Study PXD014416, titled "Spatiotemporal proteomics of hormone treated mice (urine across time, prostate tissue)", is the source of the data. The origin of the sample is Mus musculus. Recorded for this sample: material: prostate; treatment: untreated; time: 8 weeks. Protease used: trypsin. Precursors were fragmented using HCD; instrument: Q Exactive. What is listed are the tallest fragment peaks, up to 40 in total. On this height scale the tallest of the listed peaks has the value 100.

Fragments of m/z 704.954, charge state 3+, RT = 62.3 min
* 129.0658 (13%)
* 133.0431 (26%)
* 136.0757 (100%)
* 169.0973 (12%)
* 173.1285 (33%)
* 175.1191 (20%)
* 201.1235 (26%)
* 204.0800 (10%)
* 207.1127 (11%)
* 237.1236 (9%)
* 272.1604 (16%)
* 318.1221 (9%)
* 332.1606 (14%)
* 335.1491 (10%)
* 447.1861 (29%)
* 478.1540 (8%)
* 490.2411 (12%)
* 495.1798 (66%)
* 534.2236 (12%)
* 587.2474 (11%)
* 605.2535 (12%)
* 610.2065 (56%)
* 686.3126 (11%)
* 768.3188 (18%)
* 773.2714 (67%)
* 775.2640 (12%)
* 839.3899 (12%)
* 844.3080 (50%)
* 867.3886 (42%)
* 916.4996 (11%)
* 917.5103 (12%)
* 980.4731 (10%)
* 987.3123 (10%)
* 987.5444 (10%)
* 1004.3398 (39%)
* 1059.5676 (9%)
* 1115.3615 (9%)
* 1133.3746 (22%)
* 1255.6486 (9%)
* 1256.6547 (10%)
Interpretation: VPAYN(+0.98)SAYIEC(+57.02)AYDC(+57.02)C(+57.02)R
Match confidence: 90%
Modifications: deamidation on N5, carbamidomethylation on C11, carbamidomethylation on C15 and carbamidomethylation on C16
Theoretical neutral mass: 2111.8387 Da
Share of listed intensity explained: 74%
Source protein: Mucin-2 (Fcgbpl1, E9PVG8)
Protein positions: 663-679
Measured neutral mass: 2111.840 Da
Order not fixed by the main ion series: V1-Y8
Annotated peaks: y1+ (175.1191); y2+ (335.1491); y3+ (495.1798); y4+ (610.2065); y5+ (773.2714); y6+ (844.3080); y7+ (1004.3398); y8+ (1133.3746); b8+ (867.3886); b9+ (980.4731); y2-NH3+ (318.1221); y3-NH3+ (478.1540); y7-NH3+ (987.3123); y8-H2O+ (1115.3615); b7-H2O+ (686.3126); a8+ (839.3899); int(PA) (169.0973); int(PAY) (332.1606); int(PAYN(+0.98)) (447.1861); int(PAYN(+0.98)S) (534.2236); int(PAYN(+0.98)SA) (605.2535); imm. C(cam) (133.0431); imm. Y (136.0757)